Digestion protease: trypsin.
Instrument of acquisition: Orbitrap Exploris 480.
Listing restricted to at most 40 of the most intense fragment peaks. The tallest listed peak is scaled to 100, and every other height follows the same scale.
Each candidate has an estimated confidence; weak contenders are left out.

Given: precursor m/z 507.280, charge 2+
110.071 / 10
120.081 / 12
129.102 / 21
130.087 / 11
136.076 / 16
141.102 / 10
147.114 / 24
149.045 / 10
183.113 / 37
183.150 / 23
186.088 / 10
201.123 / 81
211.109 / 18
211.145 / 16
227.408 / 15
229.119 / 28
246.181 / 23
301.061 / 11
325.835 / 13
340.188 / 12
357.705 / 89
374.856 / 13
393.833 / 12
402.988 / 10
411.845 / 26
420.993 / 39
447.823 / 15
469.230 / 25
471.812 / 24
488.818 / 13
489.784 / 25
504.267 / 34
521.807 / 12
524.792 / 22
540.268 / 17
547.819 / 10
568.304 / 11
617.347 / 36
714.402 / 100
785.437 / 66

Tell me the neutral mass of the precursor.
1012.545 Da, where the mass equals 2 times (m/z − 1.00728).

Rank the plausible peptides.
{"EVAPIEEVK": "99%"}

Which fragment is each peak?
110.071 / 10 [?]
120.081 / 12 [?]
129.102 / 21 [y1-H2O]
130.087 / 11 [y1-NH3]
136.076 / 16 [?]
141.102 / 10 [?]
147.114 / 24 [y1]
149.045 / 10 [?]
183.113 / 37 [?]
183.150 / 23 [PI-CO internal]
186.088 / 10 [?]
201.123 / 81 [a2]
211.109 / 18 [b2-H2O]
211.145 / 16 [PI internal]
227.408 / 15 [?]
229.119 / 28 [b2]
246.181 / 23 [y2]
301.061 / 11 [?]
325.835 / 13 [?]
340.188 / 12 [PIE internal]
357.705 / 89 [y6 2+]
374.856 / 13 [?]
393.833 / 12 [?]
402.988 / 10 [?]
411.845 / 26 [?]
420.993 / 39 [?]
447.823 / 15 [?]
469.230 / 25 [PIEE internal]
471.812 / 24 [?]
488.818 / 13 [?]
489.784 / 25 [?]
504.267 / 34 [y4]
521.807 / 12 [?]
524.792 / 22 [?]
540.268 / 17 [?]
547.819 / 10 [?]
568.304 / 11 [?]
617.347 / 36 [y5]
714.402 / 100 [y6]
785.437 / 66 [y7]

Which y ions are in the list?
y1, y2, y4, y5, y6 and y7.

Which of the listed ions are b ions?
b2.

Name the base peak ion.
m/z 714.402 represents y6, namely the last 6 residues (PIEEVK), charge 1+.

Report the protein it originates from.
Aspartate-semialdehyde dehydrogenase (asd, A0A0H2ZNR4), residues 262 to 270.